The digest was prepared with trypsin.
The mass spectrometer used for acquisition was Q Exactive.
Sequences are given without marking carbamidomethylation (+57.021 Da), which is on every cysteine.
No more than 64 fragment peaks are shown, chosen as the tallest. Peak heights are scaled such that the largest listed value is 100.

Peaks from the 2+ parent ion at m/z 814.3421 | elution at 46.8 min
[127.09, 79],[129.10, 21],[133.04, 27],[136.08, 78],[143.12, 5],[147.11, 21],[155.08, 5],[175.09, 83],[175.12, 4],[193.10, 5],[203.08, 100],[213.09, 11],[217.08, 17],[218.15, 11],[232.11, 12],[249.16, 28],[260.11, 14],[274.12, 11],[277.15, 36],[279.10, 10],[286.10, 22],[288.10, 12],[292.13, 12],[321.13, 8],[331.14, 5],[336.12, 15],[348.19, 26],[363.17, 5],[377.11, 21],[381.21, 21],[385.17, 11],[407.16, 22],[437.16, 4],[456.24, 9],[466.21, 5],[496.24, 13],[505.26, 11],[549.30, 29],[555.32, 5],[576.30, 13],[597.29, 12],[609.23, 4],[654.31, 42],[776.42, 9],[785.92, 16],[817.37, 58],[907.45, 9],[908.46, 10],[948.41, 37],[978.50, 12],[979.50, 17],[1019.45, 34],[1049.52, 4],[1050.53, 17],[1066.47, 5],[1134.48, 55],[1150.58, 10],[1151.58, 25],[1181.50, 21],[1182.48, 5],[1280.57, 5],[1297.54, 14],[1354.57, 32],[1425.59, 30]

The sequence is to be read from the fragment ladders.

Precursor: m/z 814.3421; charge: 2+; neutral mass: 1626.670 Da.

The y ions, taken from the C-terminus, build up from water plus a proton (19.018):
y1 147.11: +128.09 = K
y2 218.15: +71.04 = A
y3 381.21: +163.06 = Y
y4 496.24: +115.03 = D
y5 597.29: +101.05 = T
y6 654.31: +57.02 = G
y7 817.37: +163.06 = Y
y8 948.41: +131.04 = M
y9 1019.45: +71.04 = A
y10 1134.48: +115.03 = D
y11 1297.54: +163.06 = Y
y12 1354.57: +57.03 = G
y13 1425.59: +71.02 = A
Step from the last y ion to MH+: 202.09 = a mass that would fit A + M, or T + T

b series, reading in from the N-terminus, initial value a proton (1.007):
b2 203.08: +202.07 = a mass that would fit A + M, or D + S
b3 274.12: +71.04 = A
b4 331.14: +57.02 = G
b6 609.23: +278.09 = a mass that would fit D + Y, or F + M, or M + M(+15.99)

From these steps alone: <202.07>AGYDAMYGTDYAK.

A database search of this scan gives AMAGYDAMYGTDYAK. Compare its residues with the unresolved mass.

- AM: calculated 202.078, observed 202.07
The whole peptide comes to 1626.669 Da, against 1626.670 measured.

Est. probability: 99%
Peak identities: y(1) (147.11) | y(2) (218.15) | y(3) (381.21) | y(4) (496.24) | y(5) (597.29) | y(6) (654.31) | y(7) (817.37) | y(8) (948.41) | y(9) (1019.45) | y(10) (1134.48) | y(11) (1297.54) | y(12) (1354.57) | y(13) (1425.59) | b(2) (203.08) | b(3) (274.12) | b(4) (331.14) | b(6) (609.23) | y(1)-H2O (129.10) | a(2) (175.09) | int TD (217.08) | int MAG (260.11) | int YD (279.10) | int AGY (292.13) | int GYD (336.12) | int AGYD (407.16) | int YGTD (437.16) | Y immonium (136.08)